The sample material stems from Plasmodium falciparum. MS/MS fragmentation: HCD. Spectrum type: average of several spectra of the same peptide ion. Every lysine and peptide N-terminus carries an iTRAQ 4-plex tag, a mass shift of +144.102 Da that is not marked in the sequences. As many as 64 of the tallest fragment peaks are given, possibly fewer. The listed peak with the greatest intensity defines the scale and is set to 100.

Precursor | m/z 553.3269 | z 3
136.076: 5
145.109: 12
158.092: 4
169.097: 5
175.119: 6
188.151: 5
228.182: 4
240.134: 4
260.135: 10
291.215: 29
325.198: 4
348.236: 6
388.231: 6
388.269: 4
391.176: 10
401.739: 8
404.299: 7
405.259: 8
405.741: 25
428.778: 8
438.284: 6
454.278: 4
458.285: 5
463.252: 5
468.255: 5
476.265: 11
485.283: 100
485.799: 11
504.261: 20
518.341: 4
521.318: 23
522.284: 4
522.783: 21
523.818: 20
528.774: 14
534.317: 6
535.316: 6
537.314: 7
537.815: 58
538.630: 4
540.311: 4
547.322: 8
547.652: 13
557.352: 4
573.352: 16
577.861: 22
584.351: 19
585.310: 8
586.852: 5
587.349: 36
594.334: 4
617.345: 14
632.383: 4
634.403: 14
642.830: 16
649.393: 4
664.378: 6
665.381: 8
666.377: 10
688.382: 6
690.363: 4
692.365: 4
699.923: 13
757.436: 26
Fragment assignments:
175.119: y1 +R
388.231: y4 +AAA
485.283: y5 +P
584.351: y6 +V
428.778: y7^2 +K
485.799: y8^2 +N
521.318: y9^2 +A
577.861: y10^2 +L
634.403: y11^2 +L
699.923: y12^2 +M
260.135: b1 +D
391.176: b2 +M
504.261: b3 +L
617.345: b4 +L
688.382: b5 +A
537.815: b7^2 +NK
587.349: b8^2 +V
158.092: y1-NH3
468.255: y5-NH3
476.265: a3
547.322: precursor-H2O^3
547.652: precursor-NH3^3
169.097: internal PA
240.134: internal PAA
458.285: internal ANK
557.352: internal ANKV
145.109: intact tag
Proposed sequence: DMLLANKVPAAAR
Probability correct: 99%
Runners-up: none found
Calculated mass: 1656.9589 Da; Intensity explained: 58%; Order not shown by the fragments: none